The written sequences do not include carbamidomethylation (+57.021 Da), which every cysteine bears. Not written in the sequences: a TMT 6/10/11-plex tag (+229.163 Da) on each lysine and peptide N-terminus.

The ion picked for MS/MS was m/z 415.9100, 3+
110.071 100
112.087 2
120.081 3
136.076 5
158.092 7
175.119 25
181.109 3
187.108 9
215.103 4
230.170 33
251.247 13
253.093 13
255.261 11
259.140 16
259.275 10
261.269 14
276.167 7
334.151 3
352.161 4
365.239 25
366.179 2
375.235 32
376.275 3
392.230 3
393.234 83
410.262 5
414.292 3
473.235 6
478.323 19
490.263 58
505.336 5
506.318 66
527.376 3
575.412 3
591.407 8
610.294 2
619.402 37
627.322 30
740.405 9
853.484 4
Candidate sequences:
* YILHDVTR: 99%
Modifications: only the fixed ones | Formula: C54[13C]4H93N14[15N]O15 | Precursor mass error: +0.1 ppm | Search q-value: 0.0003 | Protein match: Dynein heavy chain, axonemal (MGAL_10B085544, A0A8B6FT09) | Residues: 471-478 | Taxon: Mytilus galloprovincialis | Measured neutral mass: 1244.708 Da | Residues the ladder does not order: none
Annotated peaks: 110.071 is Imm-H, 112.087 is Imm-R-NH3, 136.076 is Imm-Y, 158.092 is y1-NH3, 175.119 is y1, 187.108 is internal DV-CO, 215.103 is internal DV, 230.170 is tag ion, 253.093 is internal HD, 259.140 is y2-NH3, 276.167 is y2, 352.161 is internal HDV, 365.239 is a1, 366.179 is internal LHD, 375.235 is y3, 393.234 is b1, 473.235 is y4-NH3, 478.323 is a2, 490.263 is y4, 506.318 is b2, 591.407 is a3, 610.294 is y5-NH3, 619.402 is b3, 627.322 is y5, 740.405 is y6, 853.484 is y7

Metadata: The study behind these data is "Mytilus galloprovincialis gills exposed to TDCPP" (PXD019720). Sampled organism(s): Mytilus galloprovincialis. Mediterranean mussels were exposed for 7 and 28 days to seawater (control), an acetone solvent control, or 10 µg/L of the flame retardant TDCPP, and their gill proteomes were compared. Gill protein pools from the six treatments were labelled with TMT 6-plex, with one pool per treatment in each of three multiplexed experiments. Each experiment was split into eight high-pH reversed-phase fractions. Digestion protease: trypsin. Spectra were acquired on LTQ Orbitrap Elite.